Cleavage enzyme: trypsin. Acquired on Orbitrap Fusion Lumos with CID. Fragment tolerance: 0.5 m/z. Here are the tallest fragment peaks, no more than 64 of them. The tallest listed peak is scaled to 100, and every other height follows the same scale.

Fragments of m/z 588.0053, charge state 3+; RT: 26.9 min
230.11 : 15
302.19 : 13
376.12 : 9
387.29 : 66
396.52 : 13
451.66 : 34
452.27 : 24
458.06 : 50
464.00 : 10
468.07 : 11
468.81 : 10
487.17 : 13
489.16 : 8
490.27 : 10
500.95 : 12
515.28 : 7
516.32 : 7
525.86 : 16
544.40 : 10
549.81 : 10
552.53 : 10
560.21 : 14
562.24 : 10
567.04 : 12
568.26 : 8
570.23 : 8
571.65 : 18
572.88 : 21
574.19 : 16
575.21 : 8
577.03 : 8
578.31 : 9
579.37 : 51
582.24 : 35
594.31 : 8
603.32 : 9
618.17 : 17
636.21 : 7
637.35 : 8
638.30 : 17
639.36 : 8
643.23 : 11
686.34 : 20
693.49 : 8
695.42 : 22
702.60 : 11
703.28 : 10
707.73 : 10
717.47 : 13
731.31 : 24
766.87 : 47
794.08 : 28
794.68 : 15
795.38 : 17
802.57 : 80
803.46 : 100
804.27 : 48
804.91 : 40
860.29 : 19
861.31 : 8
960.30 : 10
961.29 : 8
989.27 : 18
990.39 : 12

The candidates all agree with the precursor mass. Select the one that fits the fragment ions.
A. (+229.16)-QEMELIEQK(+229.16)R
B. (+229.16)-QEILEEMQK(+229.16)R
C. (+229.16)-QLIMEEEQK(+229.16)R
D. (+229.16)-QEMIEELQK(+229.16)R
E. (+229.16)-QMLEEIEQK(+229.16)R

(+229.16)-QEMIEELQK(+229.16)R, labeled D. How many b and y ions match? 8 for A, 6 for B, 2 for C, 12 for D and 8 for E.

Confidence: very strong
Assigned peaks: y4(2+) = 387.29, y5(2+) = 451.66, b2 = 487.17, y2-NH3 = 515.28, y7(2+) = 572.88, p-H2O(3+) = 582.24, b3 = 618.17, y8(2+) = 638.30, y9(2+) or a4 = 703.28, b4 = 731.31, b9(2+) = 794.68, b5 = 860.29, b5 iso1 = 861.31, b6 = 989.27, b6 iso1 = 990.39